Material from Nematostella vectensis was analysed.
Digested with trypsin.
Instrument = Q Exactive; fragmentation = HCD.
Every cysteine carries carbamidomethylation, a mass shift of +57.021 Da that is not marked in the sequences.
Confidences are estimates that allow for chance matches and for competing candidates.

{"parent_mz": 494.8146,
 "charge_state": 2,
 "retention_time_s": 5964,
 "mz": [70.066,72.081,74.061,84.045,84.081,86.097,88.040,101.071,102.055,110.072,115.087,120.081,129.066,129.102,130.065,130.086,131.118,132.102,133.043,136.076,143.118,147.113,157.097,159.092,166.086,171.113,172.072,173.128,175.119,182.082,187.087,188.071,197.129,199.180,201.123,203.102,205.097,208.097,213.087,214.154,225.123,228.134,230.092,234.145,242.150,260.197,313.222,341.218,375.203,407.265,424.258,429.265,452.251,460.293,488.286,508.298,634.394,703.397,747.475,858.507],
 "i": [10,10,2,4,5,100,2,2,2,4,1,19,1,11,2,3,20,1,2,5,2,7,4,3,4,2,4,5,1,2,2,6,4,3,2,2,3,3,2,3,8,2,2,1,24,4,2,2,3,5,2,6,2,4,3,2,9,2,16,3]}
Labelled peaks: 147.113 is y1 +K; 260.197 is y2 +I; 407.265 is y3 +F; 634.394 is y6 +GGI; 747.475 is y7 +L; 242.150 is b2 +LQ; 129.102 is y1-H2O; 130.086 is y1-NH3; 858.507 is y8-NH3; 225.123 is b2-NH3; 452.251 is b5-NH3; 214.154 is a2; 143.118 is int(LG-CO); 171.113 is int(LG); 228.134 is int(LGG); 341.218 is int(LGGI); 375.203 is int(GGIF); 84.045 is imm(Q-NH3); 84.081 is imm(K-NH3); 86.097 is imm(L/I); 101.071 is imm(Q); 120.081 is imm(F)
Candidate: LQLGGIFIK (confidence 0.99)
Formula: C48H81N11O11 | Monoisotopic mass: 987.6117 Da | Precursor mass error: +3.0 ppm | Intensity explained: 64% | Bonds covered: 5 of 8 | Precursor neutral mass: 987.615 Da